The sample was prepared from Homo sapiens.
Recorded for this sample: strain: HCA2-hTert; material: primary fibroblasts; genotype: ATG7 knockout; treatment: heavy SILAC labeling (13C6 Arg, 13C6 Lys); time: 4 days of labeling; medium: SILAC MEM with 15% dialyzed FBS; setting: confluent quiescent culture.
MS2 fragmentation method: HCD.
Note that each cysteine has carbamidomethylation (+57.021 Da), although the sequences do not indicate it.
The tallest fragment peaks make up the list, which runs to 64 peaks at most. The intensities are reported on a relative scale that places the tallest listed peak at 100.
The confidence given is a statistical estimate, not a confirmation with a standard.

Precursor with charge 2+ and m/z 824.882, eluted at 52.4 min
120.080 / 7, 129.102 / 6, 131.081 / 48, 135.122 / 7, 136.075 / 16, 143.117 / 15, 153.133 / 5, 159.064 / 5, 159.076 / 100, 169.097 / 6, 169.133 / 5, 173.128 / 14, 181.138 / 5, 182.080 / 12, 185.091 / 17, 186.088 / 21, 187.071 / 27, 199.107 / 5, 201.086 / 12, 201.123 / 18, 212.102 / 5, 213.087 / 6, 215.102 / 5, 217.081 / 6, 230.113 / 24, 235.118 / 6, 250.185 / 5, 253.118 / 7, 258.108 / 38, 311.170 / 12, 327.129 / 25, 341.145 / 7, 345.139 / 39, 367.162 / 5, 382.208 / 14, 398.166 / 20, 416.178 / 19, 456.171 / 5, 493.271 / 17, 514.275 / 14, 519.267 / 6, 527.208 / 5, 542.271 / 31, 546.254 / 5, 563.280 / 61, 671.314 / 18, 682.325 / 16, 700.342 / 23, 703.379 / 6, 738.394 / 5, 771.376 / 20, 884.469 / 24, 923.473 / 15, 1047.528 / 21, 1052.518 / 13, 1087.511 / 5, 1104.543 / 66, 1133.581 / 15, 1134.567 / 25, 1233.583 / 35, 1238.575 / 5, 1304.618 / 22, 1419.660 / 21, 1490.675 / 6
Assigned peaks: 182.080 [y1 +Y]; 253.118 [y2 +A]; 367.162 [y3 +N]; 563.280 [y5 +PV]; 700.342 [y6 +H]; 771.376 [y7 +A]; 884.469 [y8 +L]; 1047.528 [y9 +Y]; 1104.543 [y10 +G]; 1233.583 [y11 +E]; 1304.618 [y12 +A]; 1419.660 [y13 +D]; 1490.675 [y14 +A]; 159.076 [b2 +SA]; 230.113 [b3 +A]; 345.139 [b4 +D]; 416.178 [b5 +A]; 546.254 [y5-NH3]; 1087.511 [y10-NH3]; 212.102 [b3-H2O]; 327.129 [b4-H2O]; 398.166 [b5-H2O]; 527.208 [b6-H2O]; 131.081 [a2]; 186.088 [int(NA)]; 187.071 [int(AD)]; 201.086 [int(AE)]; 235.118 [int(HP)]; 258.108 [int(AAD)]; 311.170 [int(PVN)]; 382.208 [int(PVNA)]; 136.075 [imm Y]
ID: SAADAEGYLAHPVNAY
Chance of being right: 99%
Modifications: none
Elemental formula: C73H105N19O25
Calculated monoisotopic mass: 1647.7529 Da
Explained intensity: 70%
Source protein: Prolyl 4-hydroxylase subunit alpha-2 (P4HA2, O15460)
Species: Homo sapiens